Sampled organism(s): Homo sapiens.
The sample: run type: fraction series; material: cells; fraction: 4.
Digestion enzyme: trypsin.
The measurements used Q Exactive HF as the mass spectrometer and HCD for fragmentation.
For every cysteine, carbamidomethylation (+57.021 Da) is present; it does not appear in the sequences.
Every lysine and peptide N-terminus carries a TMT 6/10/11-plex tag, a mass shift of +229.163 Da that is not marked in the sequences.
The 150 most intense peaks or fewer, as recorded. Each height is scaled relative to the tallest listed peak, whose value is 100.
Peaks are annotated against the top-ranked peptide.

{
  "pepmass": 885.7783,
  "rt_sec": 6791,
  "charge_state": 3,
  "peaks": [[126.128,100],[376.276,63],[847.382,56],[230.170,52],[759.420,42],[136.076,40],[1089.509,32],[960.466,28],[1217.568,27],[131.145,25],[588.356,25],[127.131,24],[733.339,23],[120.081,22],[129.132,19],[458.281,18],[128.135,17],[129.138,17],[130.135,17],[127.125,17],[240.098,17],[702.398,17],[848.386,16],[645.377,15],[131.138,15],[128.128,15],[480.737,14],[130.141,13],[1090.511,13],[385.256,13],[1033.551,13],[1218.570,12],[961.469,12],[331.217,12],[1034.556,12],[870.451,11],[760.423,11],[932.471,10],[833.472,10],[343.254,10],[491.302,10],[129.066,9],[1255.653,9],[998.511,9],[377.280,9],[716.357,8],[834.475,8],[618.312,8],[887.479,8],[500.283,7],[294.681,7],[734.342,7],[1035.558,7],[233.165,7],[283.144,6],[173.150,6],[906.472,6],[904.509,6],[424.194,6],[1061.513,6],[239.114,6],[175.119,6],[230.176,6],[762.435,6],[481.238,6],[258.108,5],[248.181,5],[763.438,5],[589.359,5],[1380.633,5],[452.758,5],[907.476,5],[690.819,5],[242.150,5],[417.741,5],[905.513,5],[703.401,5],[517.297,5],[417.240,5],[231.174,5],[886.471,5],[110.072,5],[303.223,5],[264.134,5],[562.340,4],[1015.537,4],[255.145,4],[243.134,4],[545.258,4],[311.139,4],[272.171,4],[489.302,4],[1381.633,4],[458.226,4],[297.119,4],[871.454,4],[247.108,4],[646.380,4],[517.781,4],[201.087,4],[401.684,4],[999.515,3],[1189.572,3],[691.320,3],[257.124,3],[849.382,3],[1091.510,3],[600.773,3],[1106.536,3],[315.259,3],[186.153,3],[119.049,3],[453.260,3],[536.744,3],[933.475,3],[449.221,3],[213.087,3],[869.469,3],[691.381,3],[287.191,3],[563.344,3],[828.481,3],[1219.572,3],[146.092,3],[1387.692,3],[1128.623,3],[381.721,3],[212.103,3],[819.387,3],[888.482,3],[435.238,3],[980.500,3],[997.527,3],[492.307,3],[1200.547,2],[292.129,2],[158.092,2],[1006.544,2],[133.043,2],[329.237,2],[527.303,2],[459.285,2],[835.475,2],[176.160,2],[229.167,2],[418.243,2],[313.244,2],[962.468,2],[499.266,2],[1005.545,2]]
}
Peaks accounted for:
376.28 → y1 +K
491.30 → y2 +D
588.36 → y3 +P
294.68 → y3^2+
645.38 → y4 +G
702.40 → y5 +G
759.42 → y6 +G
887.48 → y7 +Q
1015.54 → y8 +Q
1128.62 → y9 +I
343.25 → b1 +I
458.28 → b2 +D
618.31 → b3 +C
733.34 → b4 +D
847.38 → b5 +N
960.47 → b6 +L
1089.51 → b7 +E
1217.57 → b8 +Q
1380.63 → b9 +Y
869.47 → y7-H2O
870.45 → y7-NH3
435.24 → y7-H2O^2+
997.53 → y8-H2O
998.51 → y8-NH3
499.27 → y8-H2O^2+
1200.55 → b8-NH3
315.26 → a1
819.39 → a5
932.47 → a6
1061.51 → a7
1189.57 → a8
212.10 → internal-GGP
213.09 → internal-PD
240.10 → internal-EQ-H2O
242.15 → internal-IQ
243.13 → internal-LE
257.12 → internal-QQ
258.11 → internal-EQ
264.13 → internal-QY-CO
283.14 → internal-YF-CO
292.13 → internal-QY
311.14 → internal-YF
120.08 → F immonium
133.04 → C(cam) immonium
136.08 → Y immonium
230.17 → whole tag
126.13 → reporter
127.13 → reporter
127.13 → reporter
128.13 → reporter
128.14 → reporter
129.13 → reporter
129.14 → reporter
130.14 → reporter
130.14 → reporter
131.14 → reporter
131.15 → reporter
231.17 → whole tag isotope
377.28 → y1 isotope
459.29 → b2 isotope
492.31 → y2 isotope
589.36 → y3 isotope
646.38 → y4 isotope
703.40 → y5 isotope
734.34 → b4 isotope
760.42 → y6 isotope
848.39 → b5 isotope
849.38 → b5 2nd isotope
871.45 → y7-NH3 isotope
888.48 → y7 isotope
933.48 → a6 isotope
961.47 → b6 isotope
962.47 → b6 2nd isotope
999.52 → y8-NH3 isotope
1090.51 → b7 isotope
1091.51 → b7 2nd isotope
1218.57 → b8 isotope
1219.57 → b8 2nd isotope
1381.63 → b9 isotope
Top candidate: IDCDNLEQYFIQQGGGPDK
Probability correct: 0.99
PTMs: only the fixed ones | Formula: C110[13C]8H181N27[15N]2O38S | Monoisotopic mass: 2654.3052 Da | Mass error: +3.0 ppm | Protein match: ATP-dependent RNA helicase DDX1 (DDX1, Q92499) | Species: Homo sapiens | Order taken from the database: none
Another precursor seems to contribute: VVYGGGAAEISCALAVSQEADK (3+), giving y3 562.34, y4 691.38, b6 762.44, b7 833.47, b8 904.51, y6 906.47, y7 1005.55, b9 1033.55